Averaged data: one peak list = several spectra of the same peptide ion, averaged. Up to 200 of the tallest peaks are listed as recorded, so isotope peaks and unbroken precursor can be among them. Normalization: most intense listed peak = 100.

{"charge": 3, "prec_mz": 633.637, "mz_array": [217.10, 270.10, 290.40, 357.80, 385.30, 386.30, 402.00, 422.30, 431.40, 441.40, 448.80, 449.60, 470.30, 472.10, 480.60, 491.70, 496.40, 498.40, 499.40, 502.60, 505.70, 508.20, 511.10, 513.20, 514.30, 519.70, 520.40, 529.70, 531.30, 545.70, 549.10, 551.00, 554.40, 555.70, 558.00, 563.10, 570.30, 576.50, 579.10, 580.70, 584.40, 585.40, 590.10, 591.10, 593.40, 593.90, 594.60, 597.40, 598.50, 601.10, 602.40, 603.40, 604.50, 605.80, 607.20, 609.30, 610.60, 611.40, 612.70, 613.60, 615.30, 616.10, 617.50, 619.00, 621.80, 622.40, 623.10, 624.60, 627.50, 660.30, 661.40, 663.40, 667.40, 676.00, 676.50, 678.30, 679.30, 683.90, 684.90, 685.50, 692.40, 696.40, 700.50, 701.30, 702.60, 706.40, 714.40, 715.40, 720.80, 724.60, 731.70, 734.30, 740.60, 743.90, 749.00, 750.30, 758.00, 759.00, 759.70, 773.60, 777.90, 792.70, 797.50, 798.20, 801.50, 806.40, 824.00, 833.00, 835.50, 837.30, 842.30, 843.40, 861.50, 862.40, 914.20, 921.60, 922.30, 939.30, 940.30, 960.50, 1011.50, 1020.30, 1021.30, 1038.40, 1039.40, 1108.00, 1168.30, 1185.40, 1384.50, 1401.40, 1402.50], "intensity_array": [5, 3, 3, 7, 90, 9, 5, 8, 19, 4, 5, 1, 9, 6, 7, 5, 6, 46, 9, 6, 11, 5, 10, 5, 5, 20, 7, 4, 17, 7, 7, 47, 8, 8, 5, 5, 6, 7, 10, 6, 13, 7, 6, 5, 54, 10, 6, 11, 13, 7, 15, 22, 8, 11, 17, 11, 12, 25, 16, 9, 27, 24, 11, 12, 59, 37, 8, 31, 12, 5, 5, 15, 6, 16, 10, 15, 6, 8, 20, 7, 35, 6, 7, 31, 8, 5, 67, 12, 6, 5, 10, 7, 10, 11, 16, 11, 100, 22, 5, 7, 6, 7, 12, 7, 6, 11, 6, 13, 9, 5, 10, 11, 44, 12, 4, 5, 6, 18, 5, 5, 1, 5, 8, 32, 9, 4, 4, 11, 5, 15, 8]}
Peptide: DTANEFNM[Oxidation]VFSEIPLR 99%
Modifications: oxidation on M8; Matched intensity: 49%; Order not shown by the fragments: D1-T2, A3-E5, S11-E12, P14-R16
Fragment assignments: y(3) (385.30) | y(4) (498.40) | y(6) (714.40) | y(7) (861.50) | y(7)^2+ (431.40) | y(8) (960.50) | y(9)^2+ (554.40) | y(10)^2+ (611.40) | y(11)^2+ (684.90) | b(2) (217.10) | b(5) (531.30) | b(6) (678.30) | b(8) (939.30) | b(8)^2+ (470.30) | b(9) (1038.40) | b(9)^2+ (519.70) | b(10) (1185.40) | b(10)^2+ (593.40) | b(12)^2+ (701.30) | b(13)^2+ (758.00) | y(6)-H2O (696.40) | y(10)-H2O^2+ (602.40) | y(11)-H2O^2+ (676.00) | y(14)-H2O^2+ (833.00) | b(3)-H2O (270.10) | b(5)-H2O (513.20) | b(6)-H2O (660.30) | b(8)-NH3 (922.30) | b(10)-H2O^2+ (584.40) | b(12)-H2O^2+ (692.40) | b(13)-H2O^2+ (749.00) | b(14)-H2O^2+ or y(13)-H2O^2+ (797.50) | y(13)^2+ or b(14)^2+ (806.40) | y(3) isotope (386.30) | y(4) isotope (499.40) | b(6) isotope (679.30) | y(6) isotope (715.40) | y(7) isotope (862.40) | b(8) isotope (940.30) | b(9) isotope (1039.40)

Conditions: The sample comes from Schizosaccharomyces pombe. Note that fragmentation was by CID. Fragment m/z values are accurate only to about 0.5.